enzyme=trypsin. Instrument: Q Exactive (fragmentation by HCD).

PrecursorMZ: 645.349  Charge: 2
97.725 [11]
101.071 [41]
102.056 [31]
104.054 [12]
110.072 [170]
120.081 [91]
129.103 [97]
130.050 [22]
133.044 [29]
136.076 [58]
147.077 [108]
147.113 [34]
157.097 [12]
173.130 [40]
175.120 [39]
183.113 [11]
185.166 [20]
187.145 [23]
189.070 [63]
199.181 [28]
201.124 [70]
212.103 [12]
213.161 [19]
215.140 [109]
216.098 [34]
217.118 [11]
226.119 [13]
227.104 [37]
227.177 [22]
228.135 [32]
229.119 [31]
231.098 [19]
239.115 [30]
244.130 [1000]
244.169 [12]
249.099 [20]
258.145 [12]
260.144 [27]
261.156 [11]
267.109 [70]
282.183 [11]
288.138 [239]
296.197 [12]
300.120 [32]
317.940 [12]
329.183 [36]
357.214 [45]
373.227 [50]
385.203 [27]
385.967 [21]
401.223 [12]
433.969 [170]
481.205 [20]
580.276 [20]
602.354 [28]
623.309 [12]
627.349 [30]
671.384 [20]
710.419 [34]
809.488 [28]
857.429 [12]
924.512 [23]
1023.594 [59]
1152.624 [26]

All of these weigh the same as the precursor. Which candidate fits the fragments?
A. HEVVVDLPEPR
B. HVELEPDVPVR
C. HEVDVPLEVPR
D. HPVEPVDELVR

C, that is, HEVDVPLEVPR.

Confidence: 0.99
Marked peaks:
E immonium 102.056
H immonium 110.072
y1 175.120
a2 239.115
b2-H2O 249.099
b2 267.109
b4 481.205
b5 580.276
y6 710.419
y7 809.488
y8 924.512
y9 1023.594
y10 1152.624